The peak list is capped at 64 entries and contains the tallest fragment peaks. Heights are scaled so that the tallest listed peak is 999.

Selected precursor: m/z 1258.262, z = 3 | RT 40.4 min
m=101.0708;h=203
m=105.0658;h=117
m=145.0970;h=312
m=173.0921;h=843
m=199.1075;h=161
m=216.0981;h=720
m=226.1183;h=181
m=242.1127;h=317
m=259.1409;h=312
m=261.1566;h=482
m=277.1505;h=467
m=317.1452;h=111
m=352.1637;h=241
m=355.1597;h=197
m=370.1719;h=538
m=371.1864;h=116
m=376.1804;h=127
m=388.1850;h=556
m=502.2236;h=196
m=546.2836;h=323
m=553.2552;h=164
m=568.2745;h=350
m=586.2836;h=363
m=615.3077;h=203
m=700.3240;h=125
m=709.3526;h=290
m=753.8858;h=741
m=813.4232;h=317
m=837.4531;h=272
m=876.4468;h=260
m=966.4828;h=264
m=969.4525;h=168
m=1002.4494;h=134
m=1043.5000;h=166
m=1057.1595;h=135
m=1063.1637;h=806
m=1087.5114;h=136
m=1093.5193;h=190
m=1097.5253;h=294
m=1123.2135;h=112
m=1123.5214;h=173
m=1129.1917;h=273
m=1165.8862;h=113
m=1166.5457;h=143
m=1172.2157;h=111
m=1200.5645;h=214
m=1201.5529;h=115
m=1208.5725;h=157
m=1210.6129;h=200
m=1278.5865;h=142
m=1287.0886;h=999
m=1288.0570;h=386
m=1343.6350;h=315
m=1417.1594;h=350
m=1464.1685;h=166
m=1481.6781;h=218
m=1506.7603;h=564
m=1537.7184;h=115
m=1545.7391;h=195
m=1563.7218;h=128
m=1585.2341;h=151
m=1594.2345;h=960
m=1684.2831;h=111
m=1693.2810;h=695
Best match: ATSQPTPQEFIGTNDTFGESGTPAQLMEKYGLDNK
Probability: 99%
Modifications: none
Elemental formula: C163H250N42O59S
Explained intensity: 71%
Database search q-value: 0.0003
From protein: 1-deoxy-D-xylulose-5-phosphate synthase (Celly_0399, F0RIA8)
Location: 270-304
Taxon: Cellulophaga lytica
Neutral mass: 3771.764 Da
Peptide ends: one end was not made by the enzyme
Peak identities:
* 261.1566 = y2
* 376.1804 = y3
* 546.2836 = y5
* 709.3526 = y6
* 837.4531 = y7
* 966.4828 = y8
* 1097.5253 = y9
* 1210.6129 = y10
* 1506.7603 = y13
* 753.8858 = y13^2
* 876.4468 = y16^2
* 969.4525 = y18^2
* 1093.5193 = y20^2
* 1287.0886 = y24^2
* 1343.6350 = y25^2
* 1417.1594 = y26^2
* 1481.6781 = y27^2
* 1545.7391 = y28^2
* 1594.2345 = y29^2
* 1693.2810 = y31^2
* 173.0921 = b2
* 388.1850 = b4
* 586.2836 = b6
* 1087.5114 = b10
* 1278.5865 = y24-17^2
* 1585.2341 = y29-18^2
* 1684.2831 = y31-18^2
* 242.1127 = b3-18
* 370.1719 = b4-18
* 568.2745 = b6-18
* 145.0970 = a2
* 199.1075 = int. PT
* 216.0981 = int. SQ
* 226.1183 = int. QP
* 317.1452 = int. TSQ
* 355.1597 = int. PQE
* 700.3240 = int. PTPQEF
* 101.0708 = Imm-Q

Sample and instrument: The study's record names Cellulophaga lytica and Pseudosulfitobacter pseudonitzschiae. Cells harvested from RMAR agar plates, lysed in SDS/DTT buffer by sonication, digested using protein aggregation capture on microparticles; nano-LC (nLC1000) Orbitrap Exploris 480 data-dependent MS/MS, label-free quantification with MaxQuant. The sample: material: cells from agar colonies; medium: RMAR agar (1.2% agar). The enzyme used for digestion was trypsin. Tandem mass spectra were obtained on Orbitrap Exploris 480 by means of HCD fragmentation.